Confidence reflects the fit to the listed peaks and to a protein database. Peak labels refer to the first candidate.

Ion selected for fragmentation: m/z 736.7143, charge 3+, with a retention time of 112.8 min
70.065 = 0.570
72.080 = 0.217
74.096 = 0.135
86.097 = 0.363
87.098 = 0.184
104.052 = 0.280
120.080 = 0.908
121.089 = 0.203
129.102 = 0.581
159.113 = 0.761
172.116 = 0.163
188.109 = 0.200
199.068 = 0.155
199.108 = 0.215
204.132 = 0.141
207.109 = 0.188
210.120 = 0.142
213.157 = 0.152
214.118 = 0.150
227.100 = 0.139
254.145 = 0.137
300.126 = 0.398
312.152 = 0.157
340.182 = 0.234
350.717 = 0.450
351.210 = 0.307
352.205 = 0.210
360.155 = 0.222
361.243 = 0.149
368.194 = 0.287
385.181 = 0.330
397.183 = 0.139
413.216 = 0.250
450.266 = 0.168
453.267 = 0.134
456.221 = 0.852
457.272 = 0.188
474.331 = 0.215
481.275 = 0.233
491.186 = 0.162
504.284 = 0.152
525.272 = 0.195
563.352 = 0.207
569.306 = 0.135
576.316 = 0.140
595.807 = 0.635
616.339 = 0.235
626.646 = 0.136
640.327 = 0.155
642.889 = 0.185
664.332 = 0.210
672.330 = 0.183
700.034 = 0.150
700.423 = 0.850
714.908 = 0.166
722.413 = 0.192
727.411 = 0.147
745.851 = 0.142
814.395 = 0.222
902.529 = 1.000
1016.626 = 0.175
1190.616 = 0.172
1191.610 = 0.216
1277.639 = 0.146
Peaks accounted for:
361.243 → y3 +ITK
474.331 → y4 +L
700.423 → y6 +PE
350.717 → y6^2+
1190.616 → y10
595.807 → y10^2+
1277.639 → y11 +S
504.284 → b5
129.102 → y1-H2O
672.330 → b7-NH3
159.113 → a2
360.155 → internal PDF
70.065 → Imm-P
72.080 → Imm-V
86.097 → Imm-L/I
104.052 → Imm-M
120.080 → Imm-F
1191.610 → y10 isotope
Leading candidate: SVGLFANIESPDFMPELITK
Conf.: 0.90
Molecular formula: C101H158N22O31S
Calculated mass: 2207.1184 Da
Precursor error: +1.2 ppm
Bonds covered: 6 of 19
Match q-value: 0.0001
From protein: Large ribosomal subunit protein uL10 (rplJ, I3R884)
Protein positions: 254-273
Protein's organism: Haloferax mediterranei
Order taken from the database: S1-F5, A6-E9, P11-M14, P15-E16, I18-K20

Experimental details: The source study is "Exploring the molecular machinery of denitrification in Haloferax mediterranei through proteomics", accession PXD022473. The sample derives from Haloferax mediterranei ATCC 33500. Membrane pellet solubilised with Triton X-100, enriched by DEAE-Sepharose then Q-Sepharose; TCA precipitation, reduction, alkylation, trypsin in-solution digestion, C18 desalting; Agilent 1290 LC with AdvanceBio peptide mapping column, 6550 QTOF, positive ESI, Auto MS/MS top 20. Recorded for this sample: strain: R-4 (ATCC 33500); material: membrane fraction (detergent micelles); genotype: wild type; treatment: anaerobic with 50 mM nitrate (denitrifying); time: 6 days anaerobic incubation; medium: 20% salt water with 0.5% yeast extract; extract: Triton X-100 solubilised membrane proteins; method: reversed-phase peptide LC, positive ESI QTOF, Auto MS/MS. Digest: trypsin. Tandem mass spectra were obtained by CID.